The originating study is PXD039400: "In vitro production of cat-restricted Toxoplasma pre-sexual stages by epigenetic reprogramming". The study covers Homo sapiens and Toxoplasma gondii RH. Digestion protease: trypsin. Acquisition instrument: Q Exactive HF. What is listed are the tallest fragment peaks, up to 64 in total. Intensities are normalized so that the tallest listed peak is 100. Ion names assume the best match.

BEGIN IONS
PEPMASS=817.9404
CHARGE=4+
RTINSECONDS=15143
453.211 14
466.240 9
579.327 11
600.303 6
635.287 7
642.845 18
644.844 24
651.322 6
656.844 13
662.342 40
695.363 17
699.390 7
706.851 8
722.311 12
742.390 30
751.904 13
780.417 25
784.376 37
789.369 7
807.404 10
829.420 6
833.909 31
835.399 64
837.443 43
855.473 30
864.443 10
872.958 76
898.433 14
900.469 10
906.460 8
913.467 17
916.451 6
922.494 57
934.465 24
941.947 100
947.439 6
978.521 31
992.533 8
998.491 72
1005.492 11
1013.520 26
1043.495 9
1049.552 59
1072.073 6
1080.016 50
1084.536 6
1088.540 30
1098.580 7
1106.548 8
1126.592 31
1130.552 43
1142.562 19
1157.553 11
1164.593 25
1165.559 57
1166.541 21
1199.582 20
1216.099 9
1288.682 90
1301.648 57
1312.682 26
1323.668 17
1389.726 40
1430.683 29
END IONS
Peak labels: 1288.682 -> y11; 872.958 -> y16^2+; 922.494 -> y17^2+; 837.443 -> y15^2+; 1389.726 -> y12; 1126.592 -> b10; 855.473 -> b15^2+; 1312.682 -> b11; 1013.520 -> b9; 780.417 -> y14^2+; 644.844 -> y11^2+; 695.363 -> y12^2+; 656.844 -> b11^2+; 751.904 -> y13^2+; 864.443 -> y16-17^2+; 1072.073 -> y19^2+
Match: IPSDITKEELWLVANGLTPTSEREETLVK
Reliability: 90%
Runners-up: none close
Formula: C145H238N36O49 | Calculated monoisotopic mass: 3267.7238 Da | Mass error: +2.6 ppm | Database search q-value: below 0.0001 | Protein: Inositol polyphosphate-related phosphatase domain-containing protein (BN1205_047245, A0A125YZF9) | Protein's organism: Toxoplasma gondii | Neutral mass: 3267.732 Da